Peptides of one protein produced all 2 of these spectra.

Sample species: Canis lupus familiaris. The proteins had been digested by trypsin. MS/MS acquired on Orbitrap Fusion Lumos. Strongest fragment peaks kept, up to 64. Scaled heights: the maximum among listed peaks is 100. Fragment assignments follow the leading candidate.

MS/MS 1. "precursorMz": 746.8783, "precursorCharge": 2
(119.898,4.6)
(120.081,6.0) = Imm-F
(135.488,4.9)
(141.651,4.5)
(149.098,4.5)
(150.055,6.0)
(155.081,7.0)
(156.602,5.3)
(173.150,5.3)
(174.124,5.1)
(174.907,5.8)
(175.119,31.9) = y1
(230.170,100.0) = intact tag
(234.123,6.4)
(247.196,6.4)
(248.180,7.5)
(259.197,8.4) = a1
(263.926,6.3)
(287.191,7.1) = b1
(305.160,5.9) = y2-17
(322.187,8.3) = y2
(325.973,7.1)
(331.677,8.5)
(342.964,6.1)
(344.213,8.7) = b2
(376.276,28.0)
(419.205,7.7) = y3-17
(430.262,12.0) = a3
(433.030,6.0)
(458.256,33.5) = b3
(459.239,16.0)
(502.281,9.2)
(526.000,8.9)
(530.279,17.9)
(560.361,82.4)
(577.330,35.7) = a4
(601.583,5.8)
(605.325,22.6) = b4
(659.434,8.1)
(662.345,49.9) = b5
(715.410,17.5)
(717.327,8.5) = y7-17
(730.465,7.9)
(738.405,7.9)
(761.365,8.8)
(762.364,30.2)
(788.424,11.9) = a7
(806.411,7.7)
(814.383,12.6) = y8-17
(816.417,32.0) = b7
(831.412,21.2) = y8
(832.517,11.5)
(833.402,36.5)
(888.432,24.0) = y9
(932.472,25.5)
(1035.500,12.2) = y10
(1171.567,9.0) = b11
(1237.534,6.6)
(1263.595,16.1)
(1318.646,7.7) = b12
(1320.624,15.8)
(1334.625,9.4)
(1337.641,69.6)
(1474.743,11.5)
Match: [+229.1629]-GGNFGPGPGSNFR - 0.99

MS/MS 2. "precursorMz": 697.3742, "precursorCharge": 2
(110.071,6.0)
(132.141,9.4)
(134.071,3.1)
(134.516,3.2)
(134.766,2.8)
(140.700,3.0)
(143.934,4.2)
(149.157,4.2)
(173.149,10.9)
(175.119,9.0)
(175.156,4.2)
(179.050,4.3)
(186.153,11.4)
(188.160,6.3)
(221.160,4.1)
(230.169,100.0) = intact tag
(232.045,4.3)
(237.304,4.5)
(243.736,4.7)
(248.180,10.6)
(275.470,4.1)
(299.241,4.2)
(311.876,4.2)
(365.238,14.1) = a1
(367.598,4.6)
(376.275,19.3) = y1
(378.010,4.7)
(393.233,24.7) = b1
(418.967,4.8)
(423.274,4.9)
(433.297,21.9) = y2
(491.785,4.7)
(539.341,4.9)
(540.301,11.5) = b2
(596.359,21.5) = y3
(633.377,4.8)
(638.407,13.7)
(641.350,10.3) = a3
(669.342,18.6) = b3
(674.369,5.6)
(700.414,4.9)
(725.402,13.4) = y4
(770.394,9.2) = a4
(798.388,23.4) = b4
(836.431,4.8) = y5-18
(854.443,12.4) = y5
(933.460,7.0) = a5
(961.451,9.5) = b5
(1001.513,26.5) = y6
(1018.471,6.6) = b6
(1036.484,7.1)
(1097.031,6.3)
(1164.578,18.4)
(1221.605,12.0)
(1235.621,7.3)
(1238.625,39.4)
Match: [+229.1629]-YFEEYGK[+229.1629] - 0.99

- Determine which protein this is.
  Heterogeneous nuclear ribonucleoproteins A2/B1 (HNRNPA2B1, A0A8C0QGK5).

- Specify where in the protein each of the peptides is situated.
  YFEEYGK (131-137), GGNFGPGPGSNFR (216-228).

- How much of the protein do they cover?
  Coverage: 20 of 353 residues, 6%.